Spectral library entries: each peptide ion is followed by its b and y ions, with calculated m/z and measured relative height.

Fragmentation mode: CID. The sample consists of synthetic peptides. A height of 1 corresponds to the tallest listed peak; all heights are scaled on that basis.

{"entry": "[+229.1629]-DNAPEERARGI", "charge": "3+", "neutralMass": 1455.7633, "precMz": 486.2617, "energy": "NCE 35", "moz": [286.685,345.197,351.206,416.262,459.240,464.254,499.773,521.262,530.277,556.780,756.373,885.415], "rel": [0.16,0.14,1.00,0.05,0.12,0.02,0.09,0.02,0.28,0.35,0.53,0.05], "assignment": ["y5 2+","b1","y6 2+","y4","b2","y8 2+","y9 2+","b7 2+","b3","b8 2+","b5","b6"]}

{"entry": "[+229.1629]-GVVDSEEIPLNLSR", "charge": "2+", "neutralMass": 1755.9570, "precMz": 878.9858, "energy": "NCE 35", "moz": [287.192,375.235,386.260,485.328,489.278,600.355,602.362,686.359,687.387,699.415,812.499,816.430,941.541,945.473,1058.557,1070.584,1157.616,1268.694,1272.643,1371.711,1382.736,1470.780,1495.821,1582.853], "rel": [0.10,0.06,0.20,0.15,0.04,1.00,0.03,0.01,0.09,0.52,0.36,0.20,0.17,0.59,0.55,0.06,0.93,0.04,0.18,0.13,0.04,0.02,0.02,0.04], "assignment": ["b1","y3","b2","b3","y4","b4","y5","y12 2+","b5","y6","y7","b6","y8","b7","b8","y9","y10","b10","y11","y12","b11","y13","b12","b13"]}

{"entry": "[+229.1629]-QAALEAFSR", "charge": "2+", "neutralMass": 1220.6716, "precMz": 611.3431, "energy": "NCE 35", "moz": [175.119,262.151,358.229,361.695,409.219,429.266,432.732,480.257,500.303,613.387,722.383,742.430,793.420,813.467,864.457,960.535,1047.567], "rel": [0.04,0.03,0.43,0.02,0.04,0.25,0.02,1.00,0.50,0.13,0.17,1.00,0.29,0.54,0.63,0.22,0.16], "assignment": ["y1","y2","b1","y6 2+","y3","b2","y8 2+","y4","b3","b4","y6","b5","y7","b6","y8","b7","b8"]}

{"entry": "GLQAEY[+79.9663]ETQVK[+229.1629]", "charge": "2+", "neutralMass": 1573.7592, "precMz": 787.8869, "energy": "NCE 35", "moz": [299.171,370.208,376.276,475.344,499.251,538.765,603.403,638.805,702.834,704.450,742.281,759.376,833.493,871.323,972.371,1076.523,1100.430,1199.498,1205.565,1276.602], "rel": [0.05,0.03,1.00,0.77,0.06,0.02,0.19,0.08,0.26,0.23,0.22,0.10,0.18,0.10,0.14,0.26,0.51,0.61,0.07,0.18], "assignment": ["b3","b4","y1","y2","b5","y6 2+","y3","y8 2+","y9 2+","y4","b6","y10 2+","y5","b7","b8","y6","b9","b10","y7","y8"]}

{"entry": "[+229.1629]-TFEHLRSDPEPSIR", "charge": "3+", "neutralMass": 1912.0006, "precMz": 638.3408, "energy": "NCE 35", "moz": [372.698,472.288,507.290,607.329,608.320,653.847,698.383,721.367,744.388,813.410,857.472,869.952,900.442], "rel": [0.01,0.16,0.02,0.08,1.00,0.04,0.41,0.22,0.01,0.03,0.01,0.03,0.01], "assignment": ["b4 2+","y4","b6 2+","b3","b8 2+","y11 2+","y6","b10 2+","b4","y7","b5","b13 2+","y8"]}

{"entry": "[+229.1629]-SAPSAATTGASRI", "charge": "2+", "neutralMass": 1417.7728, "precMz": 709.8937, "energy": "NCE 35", "moz": [288.203,317.202,375.235,388.239,388.717,446.272,485.292,503.294,572.324,604.341,643.361,644.346,705.389,714.398,776.426,815.446,847.463,916.494,934.495,973.515,1031.548,1044.552,1102.585,1131.584], "rel": [0.01,0.28,0.02,0.46,0.07,0.02,0.03,0.06,0.08,0.10,0.25,0.72,0.01,0.10,0.10,0.13,0.07,0.12,0.05,0.08,1.00,0.10,0.25,0.06], "assignment": ["y2","b1","y3","b2","y8 2+","y4","b3","y5","b4","y6","b5","b12 2+","y7","b6","y8","b7","y9","b8","y10","b9","y11","b10","y12","b11"]}

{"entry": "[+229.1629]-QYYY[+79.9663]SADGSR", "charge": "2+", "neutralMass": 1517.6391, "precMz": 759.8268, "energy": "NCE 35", "moz": [262.151,319.172,358.229,418.153,434.199,505.237,521.292,592.269,684.355,835.298,927.385,998.362,1014.417,1085.454,1161.425,1200.481,1257.503,1344.535], "rel": [0.02,0.63,0.21,0.02,0.04,0.02,0.14,0.03,0.11,0.05,0.10,0.14,0.04,0.10,0.23,1.00,0.04,0.05], "assignment": ["y2","y3","b1","y7 2+","y4","y5","b2","y6","b3","y7","b4","y8","b5","b6","y9","b7","b8","b9"]}